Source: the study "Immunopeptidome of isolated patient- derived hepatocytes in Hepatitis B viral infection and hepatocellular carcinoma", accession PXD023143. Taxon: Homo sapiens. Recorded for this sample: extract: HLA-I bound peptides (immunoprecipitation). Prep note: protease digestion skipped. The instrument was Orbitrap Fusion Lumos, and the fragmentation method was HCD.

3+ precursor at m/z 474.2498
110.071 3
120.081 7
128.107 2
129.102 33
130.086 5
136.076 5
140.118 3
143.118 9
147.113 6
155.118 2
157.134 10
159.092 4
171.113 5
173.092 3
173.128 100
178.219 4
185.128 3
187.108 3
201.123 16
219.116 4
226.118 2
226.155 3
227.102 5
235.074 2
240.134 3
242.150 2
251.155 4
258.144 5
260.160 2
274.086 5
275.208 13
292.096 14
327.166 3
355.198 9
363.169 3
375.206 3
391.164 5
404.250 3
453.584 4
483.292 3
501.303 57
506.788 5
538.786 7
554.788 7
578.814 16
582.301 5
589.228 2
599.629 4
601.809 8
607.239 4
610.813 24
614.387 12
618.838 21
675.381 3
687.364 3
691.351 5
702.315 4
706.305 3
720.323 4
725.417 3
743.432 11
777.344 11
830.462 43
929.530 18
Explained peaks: y1 = 147.113, y2 = 275.208, y3 = 404.250, y4 = 501.303, y4++ = 251.155, y5 = 614.387, y6 = 743.432, y7 = 830.462, y8 = 929.530, y9++ = 538.786, y10++ = 582.301, y11++ = 610.813, b2 = 201.123, b3 = 258.144, y1-H2O = 129.102, y1-NH3 = 130.086, y4-H2O = 483.292, y4-H2O++ = 242.150, y6-H2O = 725.417, y9-CH4SO++ = 506.788, y11-CH4SO++ = 578.814, y11-H2O++ = 601.809, b3-H2O = 240.134, b4-H2O = 327.166, a2 = 173.128, internal-LG-CO = 143.118, internal-LG = 171.113, internal-VS = 187.108, internal-PE = 227.102, internal-SM[Oxidation] = 235.074, internal-GSM[Oxidation]-H2O = 274.086, internal-GSM[Oxidation] = 292.096, internal-PEK = 355.198, internal-GSM[Oxidation]V = 391.164
Candidate peptides:
1. SLGSM[Oxidation]VSEIPEKK - secure
Formula: C60H105N15O22S | Monoisotopic mass: 1419.7279 Da | Precursor mass error: -0.3 ppm | Matched intensity: 77% | Stretches of unproven order: S1-L2